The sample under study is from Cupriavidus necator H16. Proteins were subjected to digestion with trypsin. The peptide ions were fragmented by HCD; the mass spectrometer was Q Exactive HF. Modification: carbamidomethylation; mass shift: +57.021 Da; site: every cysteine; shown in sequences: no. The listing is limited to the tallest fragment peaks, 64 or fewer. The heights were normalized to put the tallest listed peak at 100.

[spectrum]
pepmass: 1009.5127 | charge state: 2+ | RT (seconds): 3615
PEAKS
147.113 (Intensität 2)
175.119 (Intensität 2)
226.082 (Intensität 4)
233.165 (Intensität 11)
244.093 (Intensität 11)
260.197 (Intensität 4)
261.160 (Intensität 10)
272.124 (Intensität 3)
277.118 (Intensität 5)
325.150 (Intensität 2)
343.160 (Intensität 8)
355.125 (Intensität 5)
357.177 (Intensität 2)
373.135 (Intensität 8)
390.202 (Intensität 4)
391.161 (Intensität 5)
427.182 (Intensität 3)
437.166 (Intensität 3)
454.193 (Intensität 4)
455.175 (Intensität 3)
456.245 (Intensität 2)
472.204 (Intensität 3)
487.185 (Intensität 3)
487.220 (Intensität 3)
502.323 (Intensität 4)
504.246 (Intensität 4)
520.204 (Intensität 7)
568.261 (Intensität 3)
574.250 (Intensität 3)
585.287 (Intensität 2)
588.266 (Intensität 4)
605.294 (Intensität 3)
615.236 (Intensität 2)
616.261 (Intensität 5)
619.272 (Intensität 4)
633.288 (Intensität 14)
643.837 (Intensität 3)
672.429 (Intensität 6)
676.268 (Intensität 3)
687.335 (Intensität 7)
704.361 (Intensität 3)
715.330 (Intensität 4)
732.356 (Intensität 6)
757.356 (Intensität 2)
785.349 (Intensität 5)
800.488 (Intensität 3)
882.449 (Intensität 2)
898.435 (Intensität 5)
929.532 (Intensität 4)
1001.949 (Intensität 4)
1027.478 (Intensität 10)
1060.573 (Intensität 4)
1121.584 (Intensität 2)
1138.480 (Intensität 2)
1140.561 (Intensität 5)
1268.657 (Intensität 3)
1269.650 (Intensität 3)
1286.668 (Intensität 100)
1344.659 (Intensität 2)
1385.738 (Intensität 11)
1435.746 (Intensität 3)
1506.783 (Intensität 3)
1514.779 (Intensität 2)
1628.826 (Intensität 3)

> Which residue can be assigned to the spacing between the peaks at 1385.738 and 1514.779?
The gap comes to 129.041. The residue that fits is glutamate (E), residue mass 129.043.

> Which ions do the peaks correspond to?
147.113,y1+
260.197,y2+
502.323,y4+
672.429,y6+
800.488,y7+
929.532,y8+
1060.573,y9+
1286.668,y11+
643.837,y11++
1385.738,y12+
1514.779,y13+
1628.826,y14+
261.160,b2+
390.202,b3+
504.246,b4+
633.288,b5+
732.356,b6+
1268.657,y11-H2O+
1269.650,y11-NH3+
487.220,b4-NH3+
616.261,b5-NH3+
715.330,b6-NH3+
233.165,a2+
605.294,a5+
704.361,a6+
226.082,internal-EN-H2O
244.093,internal-EN
277.118,internal-FE
325.150,internal-NEV-H2O
343.160,internal-NEV
355.125,internal-ENE-H2O
373.135,internal-ENE
391.161,internal-FEN
472.204,internal-ENEV
487.185,internal-PEME
520.204,internal-FENE

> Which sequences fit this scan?
LFENEVPEMEQGLLEIK (99%)

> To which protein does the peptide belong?
Transcription termination/antitermination protein NusA (nusA, Q0K9B8), residues 210 to 226.

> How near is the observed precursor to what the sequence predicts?
Taking 1009.5112 as the calculated m/z, the error equals +1.5 ppm.

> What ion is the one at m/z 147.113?
m/z 147.113 is identified as y1+, representing the last residue (K), charge 1+.

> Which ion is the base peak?
The ion at m/z 1286.668 is y11+, corresponding to the last 11 residues (PEMEQGLLEIK), charge 1+.